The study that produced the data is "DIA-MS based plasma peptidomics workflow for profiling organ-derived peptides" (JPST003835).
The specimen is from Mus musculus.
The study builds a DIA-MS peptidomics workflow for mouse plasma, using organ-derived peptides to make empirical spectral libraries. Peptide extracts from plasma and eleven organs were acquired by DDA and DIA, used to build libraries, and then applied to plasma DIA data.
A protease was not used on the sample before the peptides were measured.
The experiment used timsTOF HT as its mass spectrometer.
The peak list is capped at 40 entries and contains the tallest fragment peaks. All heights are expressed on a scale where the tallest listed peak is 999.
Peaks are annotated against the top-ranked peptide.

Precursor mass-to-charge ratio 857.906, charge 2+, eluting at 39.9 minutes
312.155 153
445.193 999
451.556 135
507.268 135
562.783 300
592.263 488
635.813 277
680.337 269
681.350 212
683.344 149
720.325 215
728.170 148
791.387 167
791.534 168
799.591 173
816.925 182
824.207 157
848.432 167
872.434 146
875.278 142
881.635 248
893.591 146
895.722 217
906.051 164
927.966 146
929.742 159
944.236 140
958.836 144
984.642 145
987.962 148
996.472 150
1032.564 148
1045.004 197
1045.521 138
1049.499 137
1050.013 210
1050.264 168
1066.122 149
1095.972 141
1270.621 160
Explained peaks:
y4 445.193
y5 592.263
y6 720.325
b6 680.337
b8 848.432
b11 1270.621
b11^2 635.813
b14^2 791.387
int(PDV) 312.155
Call: DVQLHSPAFQFPDVD
Confidence: very likely
Elemental formula: C78H111N19O25 | Theoretical neutral mass: 1713.7999 Da | Explained intensity: 36% | Backbone bonds with an ion: 6 of 14 | Stretches of unproven order: D1-S6, P7-A8, P12-V14